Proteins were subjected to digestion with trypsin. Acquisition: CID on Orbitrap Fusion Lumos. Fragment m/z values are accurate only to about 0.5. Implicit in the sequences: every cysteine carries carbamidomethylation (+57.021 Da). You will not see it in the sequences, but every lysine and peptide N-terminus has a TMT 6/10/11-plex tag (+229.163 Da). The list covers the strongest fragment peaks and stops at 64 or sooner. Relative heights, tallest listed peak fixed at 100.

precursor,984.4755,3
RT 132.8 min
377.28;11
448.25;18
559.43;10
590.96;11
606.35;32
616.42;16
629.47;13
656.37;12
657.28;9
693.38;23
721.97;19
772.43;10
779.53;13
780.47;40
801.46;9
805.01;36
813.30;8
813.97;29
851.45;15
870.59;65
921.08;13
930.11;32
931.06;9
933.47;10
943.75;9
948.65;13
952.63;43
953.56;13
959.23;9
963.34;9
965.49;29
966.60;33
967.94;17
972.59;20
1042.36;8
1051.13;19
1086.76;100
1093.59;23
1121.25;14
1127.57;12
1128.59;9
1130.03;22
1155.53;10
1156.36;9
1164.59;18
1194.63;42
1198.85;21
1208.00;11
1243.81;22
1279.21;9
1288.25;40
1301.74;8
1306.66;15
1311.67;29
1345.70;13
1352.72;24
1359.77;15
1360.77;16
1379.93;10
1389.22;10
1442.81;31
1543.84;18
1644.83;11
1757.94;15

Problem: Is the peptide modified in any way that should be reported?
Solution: No modification to report.

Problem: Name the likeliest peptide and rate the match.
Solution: ETVGYSSSSALMTTLTQNASSSAADSR
Certainty: secure

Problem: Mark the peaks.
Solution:
- 377.28: y3
- 448.25: y4
- 559.43: b3
- 606.35: y6
- 616.42: b4
- 693.38: y7
- 721.97: b12^2
- 772.43: b13^2
- 779.53: b5
- 780.47: y8
- 813.97: b14-H2O^2
- 851.45: y9
- 870.59: b15-H2O^2
- 921.08: b16-H2O^2
- 930.11: b16^2
- 965.49: y10
- 1051.13: b18^2
- 1086.76: b19^2
- 1093.59: y11
- 1121.25: b20-H2O^2
- 1127.57: b9
- 1128.59: b9 iso1
- 1130.03: b20^2
- 1194.63: y12
- 1243.81: b23-H2O^2
- 1279.21: b24-H2O^2
- 1288.25: b24^2
- 1311.67: b11
- 1345.70: b25^2
- 1389.22: b26^2
- 1442.81: b12
- 1543.84: b13
- 1644.83: b14
- 1757.94: b15

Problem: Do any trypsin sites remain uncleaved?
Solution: No missed sites.

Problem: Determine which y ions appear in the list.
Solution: y3, y4, y6, y7, y8, y9, y10, y11 and y12.